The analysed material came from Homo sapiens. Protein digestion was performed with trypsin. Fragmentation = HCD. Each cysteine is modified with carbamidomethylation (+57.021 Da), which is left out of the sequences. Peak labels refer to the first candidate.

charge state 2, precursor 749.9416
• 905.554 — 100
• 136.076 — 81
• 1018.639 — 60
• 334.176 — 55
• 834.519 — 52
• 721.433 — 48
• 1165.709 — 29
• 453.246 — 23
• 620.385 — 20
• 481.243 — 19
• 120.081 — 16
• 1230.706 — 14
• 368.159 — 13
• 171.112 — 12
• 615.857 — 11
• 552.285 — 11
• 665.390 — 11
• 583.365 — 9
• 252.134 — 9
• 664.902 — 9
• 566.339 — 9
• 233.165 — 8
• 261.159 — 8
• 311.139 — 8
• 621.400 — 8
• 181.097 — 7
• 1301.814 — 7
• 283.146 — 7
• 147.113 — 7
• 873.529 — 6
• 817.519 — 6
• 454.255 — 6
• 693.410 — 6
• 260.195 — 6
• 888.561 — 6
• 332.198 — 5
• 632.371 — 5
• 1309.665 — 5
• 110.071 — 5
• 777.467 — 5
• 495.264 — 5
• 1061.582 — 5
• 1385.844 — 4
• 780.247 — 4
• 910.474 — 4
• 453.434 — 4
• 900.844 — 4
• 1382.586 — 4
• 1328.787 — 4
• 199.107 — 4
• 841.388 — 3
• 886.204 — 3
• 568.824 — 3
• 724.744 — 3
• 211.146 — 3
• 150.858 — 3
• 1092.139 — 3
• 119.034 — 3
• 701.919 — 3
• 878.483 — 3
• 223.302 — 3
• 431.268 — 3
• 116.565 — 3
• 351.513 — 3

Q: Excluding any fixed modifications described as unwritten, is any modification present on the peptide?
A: No, none.

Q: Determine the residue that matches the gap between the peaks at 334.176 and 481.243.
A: Subtraction gives 147.067, which matches the residue mass of phenylalanine (F) (147.068).

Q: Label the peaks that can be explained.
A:
147.113,y1
260.195,y2
620.385,y5
721.433,y6
834.519,y7
905.554,y8
1018.639,y9
1165.709,y10
583.365,y10 2+
171.112,b2
334.176,b3
481.243,b4
453.246,a4
233.165,int FL-CO
261.159,int FL
283.146,int YF-CO
311.139,int YF
332.198,int FLA
368.159,int GYF
120.081,Imm-F
136.076,Imm-Y

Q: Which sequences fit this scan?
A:
1. LGYFLALTGFRLK | 99%

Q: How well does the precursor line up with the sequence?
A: Calculation gives m/z 749.9427, hence an error of -1.4 ppm.